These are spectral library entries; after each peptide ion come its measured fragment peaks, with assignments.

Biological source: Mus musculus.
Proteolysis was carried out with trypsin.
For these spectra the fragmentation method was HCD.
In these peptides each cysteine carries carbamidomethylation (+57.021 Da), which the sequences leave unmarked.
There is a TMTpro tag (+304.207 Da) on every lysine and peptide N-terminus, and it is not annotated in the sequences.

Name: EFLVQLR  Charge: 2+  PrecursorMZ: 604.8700
120.081 0.07 Imm-F / 136.076 0.11 / 158.092 0.09 y1-NH3 / 167.081 0.08 / 175.119 0.35 y1 / 230.170 0.06 / 271.177 0.08 y2-NH3 / 296.124 0.05 /
434.258 0.13 b1 / 451.320 0.10 / 567.346 0.06 / 581.326 0.13 b2 / 595.864 0.07 p-H2O++ / 680.430 0.12 / 681.433 0.13 / 694.410 0.33 b3 /
696.388 0.05 / 775.482 0.25 y6 / 793.475 0.25 b4 / 794.519 0.11 / 895.566 0.08 / 904.525 0.05 / 921.537 0.25 b5 / 976.559 0.06 /
979.568 0.09 / 1030.571 0.09 / 1034.626 0.06 b6 / 1036.590 0.06 / 1046.599 0.32 / 1047.596 0.87 / 1048.595 1.00 / 1050.605 0.24 /
1051.607 0.44 / 1052.610 0.56 / 1053.614 0.65 / 1075.590 0.05 / 1076.592 0.05 / 1077.595 0.06 / 1080.604 0.05 / 1082.612 0.04
Estimated confidence: very high

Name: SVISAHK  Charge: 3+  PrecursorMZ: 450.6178
136.076 0.17 / 156.077 0.09 / 170.740 0.09 / 181.109 0.10 / 230.170 0.18 / 232.177 0.10 / 292.203 0.10 / 294.693 0.96 y2++ /
305.214 0.45 tag ion / 330.211 0.10 y3++ / 334.876 0.09 / 363.238 0.15 / 374.235 0.12 / 388.288 0.34 / 392.246 0.19 b1 / 422.276 0.34 /
433.292 0.10 / 434.257 0.14 / 463.319 0.19 a2 / 491.316 1.00 b2 / 492.779 0.14 / 547.341 0.14 / 554.433 0.10 / 562.348 0.11 /
587.846 0.12 / 588.378 0.46 y2 / 594.857 0.26 / 604.398 0.50 b3 / 626.390 0.09 / 659.366 0.09 / 659.414 0.22 y3 / 673.420 0.37 b4-H2O /
691.431 0.53 b4 / 734.472 0.16 a5 / 744.455 0.29 b5-H2O / 746.447 0.53 y4 / 762.467 0.63 b5 / 819.864 0.09 / 1027.570 0.13 / 1130.786 0.09
Estimated confidence: high

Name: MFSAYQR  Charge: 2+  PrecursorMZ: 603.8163
136.076 0.14 Imm-Y / 158.092 0.08 y1-NH3 / 175.119 0.55 y1 / 212.103 0.06 / 230.171 0.06 / 233.180 0.07 / 269.125 0.06 / 286.152 0.06 y2-NH3 /
287.135 0.04 / 305.215 0.06 tag ion / 436.255 0.04 b1 / 451.322 0.04 / 465.244 0.09 / 578.329 0.19 / 583.324 0.05 b2 / 594.827 0.04 /
595.323 0.05 / 611.312 0.03 / 628.340 0.06 / 629.344 0.08 / 670.354 0.07 b3 / 741.393 0.18 b4 / 742.430 0.05 / 771.379 0.06 y6 /
789.426 0.08 / 790.427 0.14 / 903.508 0.07 / 904.455 0.12 b5 / 974.493 0.06 / 977.504 0.05 / 1028.494 0.07 / 1032.562 0.15 /
1044.528 0.10 / 1045.513 0.60 / 1046.531 1.00 / 1048.543 0.41 / 1049.545 0.53 / 1052.524 0.07 / 1075.533 0.10 / 1076.520 0.04
Estimated confidence: very high